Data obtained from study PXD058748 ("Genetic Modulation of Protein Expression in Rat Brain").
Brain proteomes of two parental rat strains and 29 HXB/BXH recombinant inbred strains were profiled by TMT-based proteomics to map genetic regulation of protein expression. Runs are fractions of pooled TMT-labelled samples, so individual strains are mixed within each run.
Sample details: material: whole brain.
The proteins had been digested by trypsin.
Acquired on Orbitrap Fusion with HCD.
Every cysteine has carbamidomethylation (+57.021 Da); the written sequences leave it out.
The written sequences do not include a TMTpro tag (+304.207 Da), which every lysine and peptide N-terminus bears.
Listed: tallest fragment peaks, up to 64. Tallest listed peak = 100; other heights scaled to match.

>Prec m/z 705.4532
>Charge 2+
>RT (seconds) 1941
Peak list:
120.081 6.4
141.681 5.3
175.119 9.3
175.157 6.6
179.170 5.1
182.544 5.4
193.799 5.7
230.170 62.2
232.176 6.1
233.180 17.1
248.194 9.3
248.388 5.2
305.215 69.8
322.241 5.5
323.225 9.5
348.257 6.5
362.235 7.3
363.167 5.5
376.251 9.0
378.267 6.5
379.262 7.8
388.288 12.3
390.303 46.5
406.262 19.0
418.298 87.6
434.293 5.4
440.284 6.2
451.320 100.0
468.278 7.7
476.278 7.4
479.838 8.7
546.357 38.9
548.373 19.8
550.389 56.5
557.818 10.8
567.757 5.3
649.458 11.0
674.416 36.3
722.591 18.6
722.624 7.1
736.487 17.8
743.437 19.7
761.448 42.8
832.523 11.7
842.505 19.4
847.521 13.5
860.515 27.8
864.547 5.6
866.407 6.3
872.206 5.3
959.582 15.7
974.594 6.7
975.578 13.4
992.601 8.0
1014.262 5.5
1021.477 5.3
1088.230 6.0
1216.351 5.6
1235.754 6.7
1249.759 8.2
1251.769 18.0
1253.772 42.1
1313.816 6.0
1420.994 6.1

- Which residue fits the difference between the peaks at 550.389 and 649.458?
  The spacing of 99.069 matches valine (V), whose residue mass is 99.068.

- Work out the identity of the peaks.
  {"whole tag": 305.215, "a1": 390.303, "b1": 418.298, "y1-NH3": 434.293, "y1": 451.320, "b2": 546.357, "y2": 550.389, "y3": 649.458, "b3": 674.416, "y4": 736.487, "b4-H2O": 743.437, "b4": 761.448, "a5": 832.523, "b5-H2O": 842.505, "y5-NH3": 847.521, "b5": 860.515, "y5": 864.547, "b6": 959.582, "y6-H2O": 974.594, "y6-NH3": 975.578, "y6": 992.601}

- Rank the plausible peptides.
  LQQSVVK (0.98)